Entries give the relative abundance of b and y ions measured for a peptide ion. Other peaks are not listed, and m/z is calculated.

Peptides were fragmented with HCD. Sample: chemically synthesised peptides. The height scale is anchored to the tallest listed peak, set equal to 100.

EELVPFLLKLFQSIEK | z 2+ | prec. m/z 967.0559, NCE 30
259.092	100.0 <b2>
372.177	79.4 <b3>
1462.867	23.6 <y12>
731.937	19.5 <y12²⁺>
864.483	16.0 <y7>
992.578	13.3 <y8>
751.398	12.6 <y6>
1105.662	9.0 <y9>
276.155	8.1 <y2>
604.330	6.7 <y5>
476.271	6.5 <y4>
147.113	6.5 <y1>
471.245	4.8 <b4>
1218.746	4.3 <y10>
609.876	1.9 <y10²⁺>
1365.814	1.8 <y11>
389.239	1.8 <y3>
902.535	1.2 <y15²⁺>

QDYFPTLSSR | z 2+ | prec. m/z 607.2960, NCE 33
660.367	100.0 <y6>
807.436	19.4 <y7>
244.093	17.8 <b2>
407.156	17.2 <b3>
970.499	16.4 <y8>
330.687	12.5 <y6²⁺>
563.315	9.2 <y5>
349.183	6.3 <y3>
462.267	5.5 <y4>
1085.526	4.6 <y9>
175.119	3.2 <y1>
404.222	1.8 <y7²⁺>
262.151	1.7 <y2>
554.225	1.0 <b4>
865.409	0.4 <b7>

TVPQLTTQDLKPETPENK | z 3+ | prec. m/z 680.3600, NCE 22
919.978	100.0 <y16²⁺>
201.123	31.1 <b2>
807.423	10.8 <y14²⁺>
814.394	7.5 <y7>
750.881	7.0 <y13²⁺>
528.290	6.7 <y9²⁺>
871.452	3.0 <y15²⁺>
261.156	2.9 <y2>
700.357	2.0 <y12²⁺>
407.701	2.0 <y7²⁺>
487.251	1.2 <y4>
588.299	1.0 <y5>
471.748	1.0 <y8²⁺>
298.176	0.8 <b3>
539.319	0.6 <b5>
585.804	0.6 <y10²⁺>
1055.573	0.5 <y9>
147.113	0.5 <y1>
649.833	0.4 <y11²⁺>
426.235	0.4 <b4>
984.500	0.3 <b9>
1500.754	0.3 <y13>
942.489	0.3 <y8>

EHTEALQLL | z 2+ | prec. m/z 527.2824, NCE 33
568.236	100.0 <b5>
681.320	86.1 <b6>
809.379	66.6 <b7>
245.186	45.2 <y2>
132.102	30.3 <y1>
267.109	22.2 <b2>
497.199	15.3 <b4>
368.156	11.0 <b3>
341.164	9.4 <b6²⁺>
922.463	7.5 <b8>
405.193	4.0 <b7²⁺>
284.622	2.1 <b5²⁺>
373.245	1.5 <y3>
461.735	0.4 <b8²⁺>

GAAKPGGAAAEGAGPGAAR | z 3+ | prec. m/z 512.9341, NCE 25
528.289	100.0 <y6>
656.347	88.7 <y8>
471.267	62.2 <y5>
681.368	52.9 <b9>
236.137	38.2 <y5²⁺>
752.405	36.8 <b10>
469.738	33.1 <b12²⁺>
785.390	27.6 <y9>
599.326	27.5 <y7>
376.706	25.5 <b10²⁺>
341.188	25.4 <b9²⁺>
264.648	25.3 <y6²⁺>
441.227	21.8 <b11²⁺>
610.331	20.6 <b8>
881.448	19.1 <b11>
938.469	15.1 <b12>
328.677	13.4 <y8²⁺>
374.215	8.8 <y4>
1009.506	8.6 <b13>
482.272	8.2 <b6>
428.717	7.9 <y10²⁺>
246.156	7.3 <y2>
856.427	6.6 <y10>
393.199	6.6 <y9²⁺>
129.066	6.5 <b2>
505.257	6.3 <b13²⁺>
704.868	5.4 <y17²⁺>
1066.528	5.3 <b14>
533.767	4.8 <b14²⁺>
610.805	4.6 <b16²⁺>
300.167	4.6 <y7²⁺>
175.119	4.2 <y1>
200.103	3.9 <b3>
328.198	3.8 <b4>
317.193	3.4 <y3>
605.302	2.7 <y15²⁺>
305.669	2.3 <b8²⁺>

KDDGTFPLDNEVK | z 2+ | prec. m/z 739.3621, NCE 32
814.430	100.0 <y7>
664.294	39.3 <b6>
489.267	32.2 <y4>
246.181	32.0 <y2>
961.499	29.0 <y8>
147.113	26.3 <y1>
1232.543	21.3 <b11>
989.457	20.5 <b9>
359.156	19.5 <b3>
1119.568	19.0 <y10>
1349.622	18.4 <y12>
244.129	16.7 <b2>
1234.595	16.1 <y11>
604.294	15.9 <y5>
517.225	10.2 <b5>
874.430	9.3 <b8>
616.775	9.2 <b11²⁺>
1331.611	9.2 <b12>
1103.500	8.8 <b10>
1062.547	6.8 <y9>
717.378	6.6 <y6>
375.224	3.8 <y3>
416.178	3.1 <b4>
761.346	1.9 <b7>
381.177	1.7 <b7²⁺>
495.232	1.4 <b9²⁺>
407.719	0.6 <y7²⁺>
666.309	0.6 <b12²⁺>

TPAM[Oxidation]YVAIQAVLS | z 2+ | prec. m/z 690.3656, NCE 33
750.349	100.0 <b7>
863.433	60.8 <b8>
1062.529	33.8 <b10>
991.492	23.7 <b9>
219.134	23.6 <y2>
679.312	17.8 <b6>
106.050	6.0 <y1>
580.244	4.8 <b5>

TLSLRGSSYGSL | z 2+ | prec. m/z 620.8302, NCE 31
965.505	100.0 <b9>
1026.521	24.1 <y10>
1022.527	11.6 <b10>
132.102	11.0 <y1>
219.134	9.9 <y2>
215.139	5.6 <b2>
802.442	5.2 <b8>
1109.559	5.2 <b11>
826.405	4.1 <y8>
939.489	3.0 <y9>
483.256	2.3 <b9²⁺>
571.356	2.2 <b5>
715.410	1.4 <b7>
302.171	1.1 <b3>

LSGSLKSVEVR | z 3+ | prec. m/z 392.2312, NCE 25
531.301	100.0 <y10²⁺>
487.785	33.6 <y9²⁺>
589.330	16.9 <y5>
274.187	10.1 <y2>
717.425	6.7 <y6>
201.123	6.2 <b2>
459.274	3.7 <y8²⁺>
403.230	3.4 <y3>
502.298	3.2 <y4>
359.216	3.0 <y6²⁺>
415.758	2.5 <y7²⁺>
175.119	1.9 <y1>
345.177	1.2 <b4>
830.509	0.8 <y7>
673.388	0.3 <b7>
917.541	0.3 <y8>
458.261	0.3 <b5>
258.145	0.2 <b3>
295.169	0.1 <y5²⁺>

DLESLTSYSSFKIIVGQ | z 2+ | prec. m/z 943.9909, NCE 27
204.098	100.0 <y2>
303.166	67.3 <y3>
1329.705	48.3 <y12>
147.076	46.6 <y1>
978.562	44.5 <y9>
1471.731	43.4 <b13>
1228.657	38.2 <y11>
1584.816	33.1 <b14>
1141.625	18.6 <y10>
229.118	18.0 <b2>
445.193	18.0 <b4>
659.325	13.9 <b6>
558.277	13.0 <b5>
358.161	12.6 <b3>
657.429	12.2 <y6>

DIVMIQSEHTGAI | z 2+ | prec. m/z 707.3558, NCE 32
229.118	100.0 <b2>
328.187	94.5 <b3>
955.484	26.8 <y9>
498.267	23.8 <y5>
459.227	23.1 <b4>
714.342	20.1 <y7>
842.400	19.5 <y8>
1086.525	18.6 <y10>
132.102	12.0 <y1>
1185.593	6.7 <y11>
627.310	5.5 <y6>
203.139	4.3 <y2>
572.311	3.5 <b5>
361.208	2.5 <y4>
1282.610	1.4 <b12>
260.160	0.9 <y3>
1211.573	0.8 <b11>
593.300	0.7 <y11²⁺>
543.766	0.7 <y10²⁺>
421.704	0.6 <y8²⁺>

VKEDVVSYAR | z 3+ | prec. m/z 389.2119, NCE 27
496.251	100.0 <y4>
496.258	100.0 <b9²⁺>
571.309	26.0 <b5>
409.219	19.3 <y3>
472.240	18.2 <b4>
246.156	13.4 <y2>
595.320	8.2 <y5>
175.119	7.9 <y1>
236.624	3.1 <b4²⁺>
228.171	3.0 <b2>
248.629	2.8 <y4²⁺>
357.213	1.8 <b3>
670.377	1.4 <b6>
205.113	1.2 <y3²⁺>
533.780	1.1 <y9²⁺>
298.164	0.7 <y5²⁺>
286.158	0.6 <b5²⁺>
379.208	0.5 <b7²⁺>
757.409	0.3 <b7>
694.388	0.3 <y6>
809.415	0.2 <y7>
938.458	0.2 <y8>
335.692	0.1 <b6²⁺>

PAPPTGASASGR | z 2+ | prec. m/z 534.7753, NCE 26
450.730	100.0 <y10²⁺>
803.401	3.8 <y9>
900.453	2.9 <y10>
169.097	2.7 <b2>
402.204	1.9 <y9²⁺>
486.249	1.7 <y11²⁺>
266.150	0.6 <b3>
706.348	0.5 <y8>
605.300	0.5 <y7>
971.490	0.4 <y11>
477.242	0.4 <y5>
548.279	0.2 <y6>
390.210	0.1 <y4>
363.203	0.1 <b4>
353.678	0.1 <y8²⁺>
592.309	0.1 <b7>
464.250	0.1 <b5>
175.119	0.1 <y1>
319.172	0.1 <y3>